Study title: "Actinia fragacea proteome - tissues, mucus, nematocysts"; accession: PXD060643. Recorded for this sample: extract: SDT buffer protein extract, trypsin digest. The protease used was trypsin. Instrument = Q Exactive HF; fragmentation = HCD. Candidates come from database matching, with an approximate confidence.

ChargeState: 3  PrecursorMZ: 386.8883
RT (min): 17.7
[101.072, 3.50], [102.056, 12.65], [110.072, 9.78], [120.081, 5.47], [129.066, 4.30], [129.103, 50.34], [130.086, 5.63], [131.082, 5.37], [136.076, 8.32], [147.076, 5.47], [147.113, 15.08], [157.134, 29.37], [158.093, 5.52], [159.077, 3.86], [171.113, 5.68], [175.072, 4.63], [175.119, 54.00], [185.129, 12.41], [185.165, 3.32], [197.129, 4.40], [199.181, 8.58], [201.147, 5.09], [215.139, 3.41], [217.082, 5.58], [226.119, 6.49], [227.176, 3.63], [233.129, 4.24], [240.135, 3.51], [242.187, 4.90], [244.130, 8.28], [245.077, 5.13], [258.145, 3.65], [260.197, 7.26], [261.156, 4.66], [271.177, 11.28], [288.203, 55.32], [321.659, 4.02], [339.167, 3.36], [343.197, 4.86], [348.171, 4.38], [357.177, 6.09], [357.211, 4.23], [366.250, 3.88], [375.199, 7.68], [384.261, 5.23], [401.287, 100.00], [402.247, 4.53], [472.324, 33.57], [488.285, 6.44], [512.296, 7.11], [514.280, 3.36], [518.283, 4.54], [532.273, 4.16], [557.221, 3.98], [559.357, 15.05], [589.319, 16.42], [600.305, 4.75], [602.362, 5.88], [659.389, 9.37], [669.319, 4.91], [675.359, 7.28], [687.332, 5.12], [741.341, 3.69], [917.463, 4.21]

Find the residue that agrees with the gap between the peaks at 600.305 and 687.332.
Gap 87.027: serine (S), residue mass 87.032.

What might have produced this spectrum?
LKDENSALLR (95%)

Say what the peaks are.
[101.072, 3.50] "?", [102.056, 12.65] "E immonium", [110.072, 9.78] "?", [120.081, 5.47] "?", [129.066, 4.30] "?", [129.103, 50.34] "?", [130.086, 5.63] "?", [131.082, 5.37] "internal SA-CO", [136.076, 8.32] "?", [147.076, 5.47] "?", [147.113, 15.08] "?", [157.134, 29.37] "internal AL-CO", [158.093, 5.52] "y(1)-NH3", [159.077, 3.86] "internal SA", [171.113, 5.68] "?", [175.072, 4.63] "?", [175.119, 54.00] "y(1)", [185.129, 12.41] "internal AL", [185.165, 3.32] "?", [197.129, 4.40] "?", [199.181, 8.58] "internal LL-CO", [201.147, 5.09] "y(3)++", [215.139, 3.41] "?", [217.082, 5.58] "internal DE-CO", [226.119, 6.49] "?", [227.176, 3.63] "internal LL", [233.129, 4.24] "?", [240.135, 3.51] "?", [242.187, 4.90] "b(2)", [244.130, 8.28] "internal KD", [245.077, 5.13] "internal DE", [258.145, 3.65] "?", [260.197, 7.26] "?", [261.156, 4.66] "?", [271.177, 11.28] "y(2)-NH3", [288.203, 55.32] "y(2)", [321.659, 4.02] "?", [339.167, 3.36] "?", [343.197, 4.86] "?", [348.171, 4.38] "?", [357.177, 6.09] "?", [357.211, 4.23] "b(3)", [366.250, 3.88] "?", [375.199, 7.68] "?", [384.261, 5.23] "y(3)-NH3", [401.287, 100.00] "y(3)", [402.247, 4.53] "?", [472.324, 33.57] "y(4)", [488.285, 6.44] "?", [512.296, 7.11] "?", [514.280, 3.36] "y(9)-H2O++", [518.283, 4.54] "?", [532.273, 4.16] "?", [557.221, 3.98] "?", [559.357, 15.05] "y(5)", [589.319, 16.42] "?", [600.305, 4.75] "b(5)", [602.362, 5.88] "?", [659.389, 9.37] "?", [669.319, 4.91] "b(6)-H2O", [675.359, 7.28] "?", [687.332, 5.12] "b(6)", [741.341, 3.69] "b(7)-NH3", [917.463, 4.21] "y(8)"

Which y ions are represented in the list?
y1, y2, y3, y4, y5 and y8.